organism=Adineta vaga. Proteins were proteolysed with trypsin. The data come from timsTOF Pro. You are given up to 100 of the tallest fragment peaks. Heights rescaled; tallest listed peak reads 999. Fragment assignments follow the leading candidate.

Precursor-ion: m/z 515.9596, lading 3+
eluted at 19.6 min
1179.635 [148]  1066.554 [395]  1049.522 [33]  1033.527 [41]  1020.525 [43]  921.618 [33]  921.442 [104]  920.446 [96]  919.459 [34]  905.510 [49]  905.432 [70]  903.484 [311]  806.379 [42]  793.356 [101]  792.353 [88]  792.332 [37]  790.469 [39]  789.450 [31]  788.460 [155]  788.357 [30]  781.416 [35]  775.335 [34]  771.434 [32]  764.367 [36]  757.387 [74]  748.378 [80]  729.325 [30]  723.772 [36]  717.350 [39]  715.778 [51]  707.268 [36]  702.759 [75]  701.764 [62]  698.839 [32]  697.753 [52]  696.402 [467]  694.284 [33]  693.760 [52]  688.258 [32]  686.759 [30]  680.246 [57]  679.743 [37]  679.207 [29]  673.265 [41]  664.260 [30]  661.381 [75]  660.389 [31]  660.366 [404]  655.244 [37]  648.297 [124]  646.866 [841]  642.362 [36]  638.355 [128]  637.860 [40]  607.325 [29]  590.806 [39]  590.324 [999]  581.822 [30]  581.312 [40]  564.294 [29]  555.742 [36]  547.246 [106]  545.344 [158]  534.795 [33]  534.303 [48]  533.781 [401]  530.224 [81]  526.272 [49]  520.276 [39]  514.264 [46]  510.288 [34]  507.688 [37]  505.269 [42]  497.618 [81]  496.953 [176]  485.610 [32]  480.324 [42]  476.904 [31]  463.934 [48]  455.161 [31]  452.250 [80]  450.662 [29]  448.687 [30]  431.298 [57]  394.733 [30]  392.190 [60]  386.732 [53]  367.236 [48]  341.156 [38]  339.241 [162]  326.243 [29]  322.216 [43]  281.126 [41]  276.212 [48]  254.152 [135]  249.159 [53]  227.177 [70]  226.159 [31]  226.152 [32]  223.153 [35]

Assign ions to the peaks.
431.298: y4+
545.344: y5+ +N
660.366: y6+ +D
788.460: y7+ +K
394.733: y7++
903.484: y8+ +D
452.250: y8++
1066.554: y9+ +Y
533.781: y9++
1179.635: y10+ +I
590.324: y10++
646.866: y11++ +I
696.402: y12++ +V
496.953: y13+++ +P
254.152: b3+ +GPV
367.236: b4+ +I
480.324: b5+ +I
642.362: y6-H2O+
771.434: y7-NH3+
1049.522: y9-NH3+
581.312: y10-H2O++
637.860: y11-H2O++
638.355: y11-NH3++
226.152: a3+
339.241: a4+
510.288: parent-NH3+++
227.177: II internal
326.243: VII internal
505.269: IIYD internal
520.276: IYDK internal

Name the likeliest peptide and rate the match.
GPVIIYDKDNGVKK (confident)